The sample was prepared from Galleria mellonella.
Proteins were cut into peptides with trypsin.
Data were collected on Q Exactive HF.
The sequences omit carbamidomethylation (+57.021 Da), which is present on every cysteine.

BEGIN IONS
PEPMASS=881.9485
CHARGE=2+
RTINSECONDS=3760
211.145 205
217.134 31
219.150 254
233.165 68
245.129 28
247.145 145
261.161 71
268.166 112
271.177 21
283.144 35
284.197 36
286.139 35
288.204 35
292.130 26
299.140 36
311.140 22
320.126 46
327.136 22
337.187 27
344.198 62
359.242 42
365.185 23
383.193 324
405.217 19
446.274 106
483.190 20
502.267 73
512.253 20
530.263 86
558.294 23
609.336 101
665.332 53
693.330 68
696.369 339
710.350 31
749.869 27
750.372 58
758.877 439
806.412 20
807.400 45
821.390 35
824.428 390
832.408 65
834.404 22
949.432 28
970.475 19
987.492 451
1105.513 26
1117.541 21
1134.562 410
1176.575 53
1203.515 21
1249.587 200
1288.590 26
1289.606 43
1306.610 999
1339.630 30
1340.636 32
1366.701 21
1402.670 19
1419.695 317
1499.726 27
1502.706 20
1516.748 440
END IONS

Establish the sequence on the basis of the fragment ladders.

Neutral precursor mass: 1761.882 Da, from m/z 881.9485 at charge 2+.

y ladder from the C-terminus, baseline water + proton = 19.018:
y2 288.204: +269.186 = a gap that fits L/I + R (order open)
y3 359.242: +71.038 = A
y4 446.274: +87.032 = S
y5 609.336: +163.062 = Y
y6 696.369: +87.033 = S
y7 824.428: +128.059 = Q
y8 987.492: +163.064 = Y
y9 1134.562: +147.070 = F
y10 1249.587: +115.025 = D
y11 1306.610: +57.023 = G
y12 1419.695: +113.085 = L/I
y13 1516.748: +97.053 = P
Last y ion to MH+: 246.14 = a gap that fits F + V (order open)

The b ladder begins at 1.007 (a proton) and is read from the N-terminus:
b2 247.145: +246.138 = a gap that fits F + V (order open)
b3 344.198: +97.053 = P

Reading, N- to C-terminus: [246.138]PLGDFYQSYSA[269.186] (unresolved stretches are given as masses). L = Leu or Ile.

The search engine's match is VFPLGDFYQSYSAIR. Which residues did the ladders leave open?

VF accounts for the 246.138 gap (calc. 246.137).
IR accounts for the 269.186 gap (calc. 269.185).
Its calculated mass is 1761.873 Da, and the precursor gives 1761.882.

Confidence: high, 99%
Annotated peaks:
211.145,internal-PL
217.134,internal-FP-28
219.150,a2
245.129,internal-FP
247.145,b2
268.166,internal-PLG
271.177,y2-17
283.144,internal-FY-28
286.139,internal-LGD
288.204,y2
292.130,internal-YQ
311.140,internal-FY
320.126,internal-GDF
344.198,b3
359.242,y3
383.193,internal-PLGD
446.274,y4
483.190,internal-GDFY
530.263,internal-PLGDF
609.336,y5
693.330,internal-PLGDFY
696.369,y6
710.350,y12^2
749.869,y13-18^2
758.877,y13^2
806.412,y7-18
807.400,y7-17
824.428,y7
832.408,y14^2
970.475,y8-17
987.492,y8
1117.541,y9-17
1134.562,y9
1249.587,y10
1288.590,y11-18
1306.610,y11
1402.670,y12-17
1419.695,y12
1499.726,y13-17
1516.748,y13